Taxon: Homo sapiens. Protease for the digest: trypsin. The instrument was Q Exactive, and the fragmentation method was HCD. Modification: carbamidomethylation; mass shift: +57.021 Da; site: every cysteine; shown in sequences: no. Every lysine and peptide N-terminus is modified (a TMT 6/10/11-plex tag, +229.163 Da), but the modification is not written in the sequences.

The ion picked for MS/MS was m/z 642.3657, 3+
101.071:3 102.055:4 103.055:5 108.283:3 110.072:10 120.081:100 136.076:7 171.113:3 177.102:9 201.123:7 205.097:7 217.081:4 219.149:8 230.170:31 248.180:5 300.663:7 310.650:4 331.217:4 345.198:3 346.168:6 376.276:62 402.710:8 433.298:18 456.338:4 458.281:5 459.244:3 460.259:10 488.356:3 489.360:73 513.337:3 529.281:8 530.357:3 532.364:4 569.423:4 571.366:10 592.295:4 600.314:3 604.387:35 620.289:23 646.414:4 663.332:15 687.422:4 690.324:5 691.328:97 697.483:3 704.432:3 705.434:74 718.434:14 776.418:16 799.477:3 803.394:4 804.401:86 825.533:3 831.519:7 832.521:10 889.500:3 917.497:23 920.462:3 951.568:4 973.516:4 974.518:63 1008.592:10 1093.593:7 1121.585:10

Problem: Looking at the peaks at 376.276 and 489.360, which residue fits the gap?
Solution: Measured gap 113.084 versus residue mass 113.084: a match to leucine or isoleucine (L/I).

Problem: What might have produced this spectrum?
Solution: TECALLGFVTDLK
Match confidence: 0.99

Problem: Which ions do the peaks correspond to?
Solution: 376.28 -> y1, 489.36 -> y2, 604.39 -> y3, 705.43 -> y4, 951.57 -> y6, 1008.59 -> y7, 331.22 -> b1, 460.26 -> b2, 620.29 -> b3, 691.33 -> b4, 917.50 -> b6, 974.52 -> b7, 1121.59 -> b8, 687.42 -> y4-H2O, 592.30 -> a3, 663.33 -> a4, 889.50 -> a6, 1093.59 -> a8, 171.11 -> int LG, 177.10 -> int GF-CO, 201.12 -> int VT, 205.10 -> int GF, 217.08 -> int TD, 102.06 -> imm E, 120.08 -> imm F, 230.17 -> whole tag

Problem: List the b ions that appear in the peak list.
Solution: b1, b2, b3, b4, b6, b7 and b8.

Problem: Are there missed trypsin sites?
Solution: None.